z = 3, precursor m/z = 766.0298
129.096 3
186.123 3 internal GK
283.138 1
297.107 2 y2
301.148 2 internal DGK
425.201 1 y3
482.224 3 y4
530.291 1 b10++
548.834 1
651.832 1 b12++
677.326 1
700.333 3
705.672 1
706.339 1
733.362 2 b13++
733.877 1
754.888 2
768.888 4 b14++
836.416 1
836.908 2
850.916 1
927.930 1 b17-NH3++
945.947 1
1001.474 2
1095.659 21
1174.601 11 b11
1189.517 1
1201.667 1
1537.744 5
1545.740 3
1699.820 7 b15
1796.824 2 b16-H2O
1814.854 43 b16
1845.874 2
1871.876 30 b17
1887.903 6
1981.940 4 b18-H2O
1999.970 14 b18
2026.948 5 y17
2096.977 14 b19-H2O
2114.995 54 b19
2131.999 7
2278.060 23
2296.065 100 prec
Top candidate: GPDGRLLRGHDQYAYDGKDY
Estimated probability: 99%
Runners-up: nothing close
Modifications: none | Elemental formula: C100H146N30O33 | Calculated monoisotopic mass: 2295.0669 Da | Error: +0.3 ppm | Share of listed intensity explained: 77% | Bond coverage: 11 of 19 | Protein match: HLA class I histocompatibility antigen, B alpha chain (HLA-B, P01889) | Protein positions: 128-147 | Protein's organism: Homo sapiens | Neutral mass: 2295.068 Da | Stretches of unproven order: G1-D3, G4-H10

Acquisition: The sample was sourced from Homo sapiens. Recorded for this sample: strain: C1R.B*07:02; material: B-lymphoblastoid cells; genotype: transfected with HLA-B*07:02; treatment: uninfected; extract: HLA class I peptides immunopurified with W6/32 antibody; fraction: pool 5. There was no protease digestion in this experiment. Which instrument? Q Exactive.